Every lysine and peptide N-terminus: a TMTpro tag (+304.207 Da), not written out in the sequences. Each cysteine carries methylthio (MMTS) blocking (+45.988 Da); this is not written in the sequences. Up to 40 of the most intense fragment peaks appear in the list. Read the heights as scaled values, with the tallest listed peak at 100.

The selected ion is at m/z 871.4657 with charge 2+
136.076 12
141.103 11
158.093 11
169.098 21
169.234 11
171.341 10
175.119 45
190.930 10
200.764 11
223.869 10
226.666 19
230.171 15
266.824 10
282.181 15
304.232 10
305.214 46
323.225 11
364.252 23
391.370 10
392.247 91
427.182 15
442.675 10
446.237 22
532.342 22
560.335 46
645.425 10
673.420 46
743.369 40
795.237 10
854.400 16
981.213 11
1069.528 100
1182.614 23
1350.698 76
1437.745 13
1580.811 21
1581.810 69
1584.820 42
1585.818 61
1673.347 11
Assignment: SPALPTQPAEEAAR
Conf.: 0.90
Modifications: only the fixed ones
Theoretical neutral mass: 1740.9331 Da
Bonds covered: 6 of 13
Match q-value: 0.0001
Source protein: Cyclic AMP-responsive element-binding protein 1 (CREB1, P16220)
Location: 257-270
Species: Homo sapiens
Observed mass: 1740.917 Da
Stretches of unproven order: P2-A3, P5-Q7, P8-E10, E11-A13
Ion assignments:
136.076 12 none
141.103 11 internal PA-CO
158.093 11 y1-NH3
169.098 21 internal PA
169.234 11 none
171.341 10 none
175.119 45 y1
190.930 10 none
200.764 11 none
223.869 10 none
226.666 19 none
230.171 15 none
266.824 10 none
282.181 15 internal PAL
304.232 10 none
305.214 46 whole tag
323.225 11 none
364.252 23 a1
391.370 10 none
392.247 91 b1
427.182 15 internal PAEE
442.675 10 none
446.237 22 y4
532.342 22 a3
560.335 46 b3
645.425 10 a4
673.420 46 b4
743.369 40 y7
795.237 10 none
854.400 16 y8-NH3
981.213 11 none
1069.528 100 y10
1182.614 23 y11
1350.698 76 y13
1437.745 13 none
1580.811 21 none
1581.810 69 none
1584.820 42 none
1585.818 61 none
1673.347 11 none

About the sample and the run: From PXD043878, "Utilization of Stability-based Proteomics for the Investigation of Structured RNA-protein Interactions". Biological source: Homo sapiens. Conditions of this sample: strain: LNCaP; material: nuclear lysate. Protein cleavage by trypsin. The instrument was Orbitrap Exploris 480, and the fragmentation method was HCD.